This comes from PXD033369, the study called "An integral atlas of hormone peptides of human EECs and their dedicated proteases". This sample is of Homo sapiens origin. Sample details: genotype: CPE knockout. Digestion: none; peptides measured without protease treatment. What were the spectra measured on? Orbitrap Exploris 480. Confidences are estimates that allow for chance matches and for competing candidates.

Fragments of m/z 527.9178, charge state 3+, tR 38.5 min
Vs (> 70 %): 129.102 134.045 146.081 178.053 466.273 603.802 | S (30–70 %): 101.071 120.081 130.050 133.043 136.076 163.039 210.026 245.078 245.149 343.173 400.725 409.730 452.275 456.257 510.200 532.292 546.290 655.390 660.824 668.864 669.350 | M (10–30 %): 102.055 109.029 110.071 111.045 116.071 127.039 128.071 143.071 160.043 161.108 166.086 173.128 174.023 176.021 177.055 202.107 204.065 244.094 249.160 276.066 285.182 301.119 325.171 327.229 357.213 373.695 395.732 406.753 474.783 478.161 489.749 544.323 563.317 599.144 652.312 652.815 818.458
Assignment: RADLAKYIC[Carbamidomethyl]DNQD
Probability correct: 0.99
Not ruled out: none in contention
Formula: C65H104N20O24S | Calculated mass: 1580.7253 Da | Precursor mass error: +4.0 ppm | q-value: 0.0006
Annotation: 101.07 (Q immonium), 133.04 (C(cam) immonium), 134.05 (y1), 136.08 (Y immonium), 244.09 (y2-H2O), 245.08 (y2-NH3), 343.17 (b3), 400.73 (b7-H2O²⁺), 409.73 (b7²⁺), 456.26 (b4), 466.27 (b8²⁺), 546.29 (b9²⁺), 603.80 (b10²⁺), 652.31 (b11-NH3²⁺), 652.82 (b11-NH3²⁺+i), 655.39 (b6), 660.82 (b11²⁺), 818.46 (b7)